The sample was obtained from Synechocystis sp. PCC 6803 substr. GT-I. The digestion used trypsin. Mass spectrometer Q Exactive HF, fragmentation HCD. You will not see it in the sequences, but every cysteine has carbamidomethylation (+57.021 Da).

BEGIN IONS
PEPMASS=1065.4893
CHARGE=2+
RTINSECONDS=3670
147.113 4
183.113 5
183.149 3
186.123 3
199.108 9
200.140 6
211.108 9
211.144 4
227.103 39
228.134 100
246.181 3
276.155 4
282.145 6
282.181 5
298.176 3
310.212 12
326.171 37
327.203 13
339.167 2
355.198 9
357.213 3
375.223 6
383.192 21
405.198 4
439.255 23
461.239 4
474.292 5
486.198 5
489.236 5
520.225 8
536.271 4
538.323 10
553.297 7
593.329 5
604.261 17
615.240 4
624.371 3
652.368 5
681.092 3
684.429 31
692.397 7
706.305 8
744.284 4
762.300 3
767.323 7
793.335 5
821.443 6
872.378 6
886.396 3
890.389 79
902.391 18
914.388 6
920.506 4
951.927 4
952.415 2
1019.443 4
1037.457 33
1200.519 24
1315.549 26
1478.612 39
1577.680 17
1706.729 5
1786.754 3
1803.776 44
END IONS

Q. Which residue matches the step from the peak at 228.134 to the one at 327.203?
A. The two peaks differ by 99.069; this matches valine (V), residue mass 99.068.

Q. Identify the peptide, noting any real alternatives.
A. LNVPEVYDYFPSWDEEK
Reliability: secure, 99%

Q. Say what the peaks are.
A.
147.113,y(1)
199.108,int. PE-CO
200.140,a(2)
211.108,b(2)-NH3
227.103,int. PE
228.134,b(2)
276.155,y(2)
326.171,int. VPE
327.203,b(3)
405.198,y(3)
486.198,int. PSWD
489.236,int. PEVY
520.225,y(4)
536.271,b(5)-NH3
553.297,b(5)
604.261,int. PEVYD
615.240,int. PSWDE
624.371,a(6)
652.368,b(6)
706.305,y(5)
744.284,int. PSWDEE
767.323,int. PEVYDY
793.335,y(6)
872.378,y(7)-H2O
890.389,y(7)
902.391,y(14)++
951.927,y(15)++
1019.443,y(8)-H2O
1037.457,y(8)
1200.519,y(9)
1315.549,y(10)
1478.612,y(11)
1577.680,y(12)
1706.729,y(13)
1786.754,y(14)-NH3
1803.776,y(14)

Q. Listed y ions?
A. y1, y2, y3, y4, y5, y6, y7, y8, y9, y10, y11, y12, y13, y14 and y15.

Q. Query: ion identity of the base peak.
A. m/z 228.134 is labelled b(2), which refers to the first 2 residues (LN), charge 1+.

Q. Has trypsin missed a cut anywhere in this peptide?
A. No site was missed.

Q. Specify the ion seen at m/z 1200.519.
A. m/z 1200.519 is assigned as y(9), that is, the last 9 residues (YFPSWDEEK), charge 1+.